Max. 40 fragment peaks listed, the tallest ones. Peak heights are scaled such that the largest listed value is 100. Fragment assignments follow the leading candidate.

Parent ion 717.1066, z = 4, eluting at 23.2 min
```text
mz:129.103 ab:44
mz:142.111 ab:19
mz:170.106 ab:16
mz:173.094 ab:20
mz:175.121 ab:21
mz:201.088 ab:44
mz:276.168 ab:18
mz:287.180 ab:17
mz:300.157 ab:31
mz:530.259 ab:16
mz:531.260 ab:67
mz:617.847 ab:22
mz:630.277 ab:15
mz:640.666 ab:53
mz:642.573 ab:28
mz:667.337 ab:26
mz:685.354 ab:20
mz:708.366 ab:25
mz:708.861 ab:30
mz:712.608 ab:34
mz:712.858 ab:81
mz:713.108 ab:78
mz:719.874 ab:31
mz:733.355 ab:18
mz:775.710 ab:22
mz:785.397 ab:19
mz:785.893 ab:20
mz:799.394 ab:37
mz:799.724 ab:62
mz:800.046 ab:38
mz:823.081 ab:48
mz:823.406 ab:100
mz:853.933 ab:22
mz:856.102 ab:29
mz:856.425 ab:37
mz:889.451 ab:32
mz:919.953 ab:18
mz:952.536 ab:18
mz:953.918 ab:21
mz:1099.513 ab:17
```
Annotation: y(1) +R 175.121; y(4)++ +IRE 287.180; y(11)++ 719.874; y(12)++ +M 785.397; y(13)++ +H 853.933; y(18)+++ 775.710; y(19)+++ +A 799.394; y(20)+++ +A 823.081; y(21)+++ +V 856.102; b(2) +EA 201.088; b(3) +V 300.157; y(5)-NH3 685.354; a(2) 173.094; precursor-H2O++++ 712.608; precursor-NH3++++ 712.858; precursor-NH3++++ M+1 713.108; y(12)++ M+1 785.893; y(19)+++ M+1 799.724
Candidates:
- EAVVAAKEETMHMHNEVEKEIRER: 90%
Molecular formula: C119H197N37O41S2 | Share of listed intensity explained: 48% | Species: Acididesulfobacillus acetoxydans | Order not shown by the fragments: E1-A2, K7-M11, H14-E20, I21-E23

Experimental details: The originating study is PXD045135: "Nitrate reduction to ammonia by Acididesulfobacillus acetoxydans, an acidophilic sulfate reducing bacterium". The analysed material came from Acididesulfobacillus acetoxydans. Recorded for this sample: strain: DSM 29876; material: cells; medium: anoxic basal medium with glycerol and yeast extract; time: mid-exponential phase; treatment: sulfate as electron acceptor (20 mM sulfate). Enzyme used for proteolysis: trypsin. MS2 spectra: HCD, acquired on Orbitrap Exploris 480.